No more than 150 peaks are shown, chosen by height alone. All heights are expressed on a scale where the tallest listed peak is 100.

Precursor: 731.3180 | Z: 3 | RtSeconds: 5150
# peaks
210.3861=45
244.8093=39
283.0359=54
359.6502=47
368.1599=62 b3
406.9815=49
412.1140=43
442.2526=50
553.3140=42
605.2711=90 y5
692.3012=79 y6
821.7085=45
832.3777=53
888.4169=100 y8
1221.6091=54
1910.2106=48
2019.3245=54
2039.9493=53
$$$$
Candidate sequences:
1) GFYIC[Carbamidomethyl]DQQYEPVSPNSC[Carbamidomethyl]K	60%
2) none of these	40%

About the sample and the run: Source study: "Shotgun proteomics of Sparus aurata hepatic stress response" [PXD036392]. Sample species: Sparus aurata. Experimental condition: material: liver; trial: net handling; time: 45 days. The protease here was trypsin. Instrument for these spectra: Q Exactive.